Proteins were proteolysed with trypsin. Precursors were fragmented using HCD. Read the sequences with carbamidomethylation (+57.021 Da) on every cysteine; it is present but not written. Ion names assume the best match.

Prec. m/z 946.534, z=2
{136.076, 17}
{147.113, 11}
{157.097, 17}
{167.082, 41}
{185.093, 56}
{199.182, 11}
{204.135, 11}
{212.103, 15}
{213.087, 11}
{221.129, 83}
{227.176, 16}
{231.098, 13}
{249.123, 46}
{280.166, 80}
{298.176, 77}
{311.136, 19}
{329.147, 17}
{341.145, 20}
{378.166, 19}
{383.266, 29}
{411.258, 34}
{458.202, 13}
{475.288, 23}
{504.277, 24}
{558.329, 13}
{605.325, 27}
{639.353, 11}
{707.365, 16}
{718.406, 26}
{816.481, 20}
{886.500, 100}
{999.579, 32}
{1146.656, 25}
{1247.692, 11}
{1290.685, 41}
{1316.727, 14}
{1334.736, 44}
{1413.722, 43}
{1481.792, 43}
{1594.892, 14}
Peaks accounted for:
* 147.113 = y1
* 504.277 = y5
* 605.325 = y6
* 718.406 = y7
* 886.500 = y9
* 999.579 = y10
* 1146.656 = y11
* 1247.692 = y12
* 1334.736 = y13
* 1481.792 = y14
* 1594.892 = y15
* 185.093 = b2
* 298.176 = b3
* 411.258 = b4
* 558.329 = b5
* 1316.727 = y13-H2O
* 167.082 = b2-H2O
* 280.166 = b3-H2O
* 157.097 = a2
* 383.266 = a4
* 199.182 = LI-CO internal
* 221.129 = TF-CO internal
* 227.176 = LI internal
* 249.123 = TF internal
Best match: PSLIFSTFLPALTGAQTK
Chance of being right: 0.99
Other candidates: none
PTMs: none
Molecular formula: C89H142N20O25
Share of listed intensity explained: 74%
Bond coverage: 12 of 17
Order not fixed by the main ion series: P1-S2, P10-A11, G14-T17